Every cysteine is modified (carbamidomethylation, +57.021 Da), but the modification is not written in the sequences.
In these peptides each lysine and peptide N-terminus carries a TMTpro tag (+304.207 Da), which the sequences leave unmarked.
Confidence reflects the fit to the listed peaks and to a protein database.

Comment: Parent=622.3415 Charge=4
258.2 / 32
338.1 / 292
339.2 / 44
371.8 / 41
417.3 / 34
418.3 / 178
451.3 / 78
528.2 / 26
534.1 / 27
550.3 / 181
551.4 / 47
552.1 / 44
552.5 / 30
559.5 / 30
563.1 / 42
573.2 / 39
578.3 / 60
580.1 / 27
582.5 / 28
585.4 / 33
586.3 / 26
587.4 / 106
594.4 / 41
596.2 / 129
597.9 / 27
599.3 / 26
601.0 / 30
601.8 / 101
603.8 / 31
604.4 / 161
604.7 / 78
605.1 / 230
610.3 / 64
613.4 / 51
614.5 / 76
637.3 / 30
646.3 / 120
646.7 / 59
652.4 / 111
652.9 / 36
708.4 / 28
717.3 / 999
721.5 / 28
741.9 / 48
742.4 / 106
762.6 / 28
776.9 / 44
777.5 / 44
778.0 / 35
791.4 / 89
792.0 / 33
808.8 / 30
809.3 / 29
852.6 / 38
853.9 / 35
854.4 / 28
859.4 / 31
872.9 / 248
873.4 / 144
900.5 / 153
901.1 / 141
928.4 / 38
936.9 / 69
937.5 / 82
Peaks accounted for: y2 (338.1), b1 (418.3), y4 (550.3), y4 isotope (551.4), b3 (614.5), b16^3+ (717.3), b4 (742.4), y13^2+ (791.4), y14^2+ (872.9), b13^2+ (900.5), y15^2+ (937.5)
Candidate: LPVQYVIRPQTAEHPDYR, almost certain, 99%
Formula: C107[13C]7H177N29[15N]2O31
Monoisotopic mass: 2485.3402 Da
Mass error: -1.3 ppm
Backbone bonds with an ion: 7 of 17
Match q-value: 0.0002
Protein's organism: Streptomyces formicae
Order taken from the database: P2-V3, V6-E13, P15-D16, Y17-R18

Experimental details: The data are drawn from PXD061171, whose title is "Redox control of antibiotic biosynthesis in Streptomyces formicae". Species: Streptomyces formicae. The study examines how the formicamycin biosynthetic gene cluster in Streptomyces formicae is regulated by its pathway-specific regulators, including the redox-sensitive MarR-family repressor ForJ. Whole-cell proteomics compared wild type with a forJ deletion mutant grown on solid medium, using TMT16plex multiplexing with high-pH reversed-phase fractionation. The sample: material: whole-cell biomass; medium: SFM agar; time: 5 days growth. Proteolytic enzyme: trypsin. Note that the data were acquired on Orbitrap Eclipse with CID fragmentation. Fragment m/z values are accurate only to about 0.5.